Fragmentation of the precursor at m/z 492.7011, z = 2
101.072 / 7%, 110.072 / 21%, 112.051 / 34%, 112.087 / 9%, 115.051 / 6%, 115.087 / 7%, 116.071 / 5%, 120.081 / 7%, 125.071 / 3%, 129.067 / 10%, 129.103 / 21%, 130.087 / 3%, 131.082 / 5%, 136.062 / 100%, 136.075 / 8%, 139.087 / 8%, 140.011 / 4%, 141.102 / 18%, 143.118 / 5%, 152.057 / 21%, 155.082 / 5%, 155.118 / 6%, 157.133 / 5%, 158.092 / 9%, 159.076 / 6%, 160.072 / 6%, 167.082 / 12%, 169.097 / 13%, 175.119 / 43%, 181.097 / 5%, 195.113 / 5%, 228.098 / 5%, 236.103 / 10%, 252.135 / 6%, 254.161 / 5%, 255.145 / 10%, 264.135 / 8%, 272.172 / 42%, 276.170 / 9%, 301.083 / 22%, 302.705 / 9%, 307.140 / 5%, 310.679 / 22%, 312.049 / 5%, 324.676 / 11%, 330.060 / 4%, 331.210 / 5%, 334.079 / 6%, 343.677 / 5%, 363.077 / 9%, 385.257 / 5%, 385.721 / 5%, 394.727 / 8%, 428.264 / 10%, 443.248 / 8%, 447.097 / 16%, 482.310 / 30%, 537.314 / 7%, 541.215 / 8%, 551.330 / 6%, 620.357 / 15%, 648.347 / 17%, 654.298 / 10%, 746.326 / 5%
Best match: APS(ph)S(ph)PIPR [high]
PTMs: phosphorylation on S3 and phosphorylation on S4; Formula: C36H63N11O17P2; Precursor mass error: -0.2 ppm; Backbone bonds with an ion: 5 of 7; Measured neutral mass: 983.388 Da; Order not shown by the fragments: A1-P2
Fragment ions: 175.119 [y1] | 272.172 [y2] | 482.310 [y4] | 141.102 [a2] | 169.097 [b2] | 255.145 [y2-17] | 112.087 [imm. R-17] | 276.170 [y5-98^2] | 158.092 [y1-17] | 551.330 [y5-98] | 254.161 [y2-18] | 385.257 [y3]

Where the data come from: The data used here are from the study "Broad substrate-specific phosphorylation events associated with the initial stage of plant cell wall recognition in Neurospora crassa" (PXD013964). Sample from Neurospora crassa. Instrument for these spectra: Q Exactive.